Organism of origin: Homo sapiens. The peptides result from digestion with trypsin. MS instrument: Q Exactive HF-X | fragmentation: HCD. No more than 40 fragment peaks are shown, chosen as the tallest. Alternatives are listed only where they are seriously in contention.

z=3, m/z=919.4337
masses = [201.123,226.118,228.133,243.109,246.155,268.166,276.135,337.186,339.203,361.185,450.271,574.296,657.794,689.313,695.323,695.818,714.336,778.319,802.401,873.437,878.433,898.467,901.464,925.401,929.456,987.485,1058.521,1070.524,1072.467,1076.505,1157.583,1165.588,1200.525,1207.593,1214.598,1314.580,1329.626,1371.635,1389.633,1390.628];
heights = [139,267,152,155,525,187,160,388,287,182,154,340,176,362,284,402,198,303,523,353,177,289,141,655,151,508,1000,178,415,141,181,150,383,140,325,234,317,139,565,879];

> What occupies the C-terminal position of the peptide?
That is arginine (R).

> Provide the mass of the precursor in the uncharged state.
Result 2755.279 Da; calc: (m/z − 1.00728) × 3.

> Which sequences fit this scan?
1. RIYDDDFFQNLDGVANALDNVDAR: 0.99

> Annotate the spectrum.
1058.521 (y10), 925.401 (b7), 246.155 (y2), 802.401 (y7), 987.485 (y9), 1072.467 (b8), 1200.525 (b9), 689.313 (y6), 873.437 (y8), 574.296 (y5), 1214.598 (y12), 1329.626 (y13), 1314.580 (b10), 714.336 (b11 2+), 361.185 (y3), 1157.583 (y11), 657.794 (b10 2+), 276.135 (int. FQ), 243.109 (int. QN), 228.133 (int. NL)

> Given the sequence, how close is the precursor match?
Calculated m/z 919.4352 implies an error of -1.6 ppm.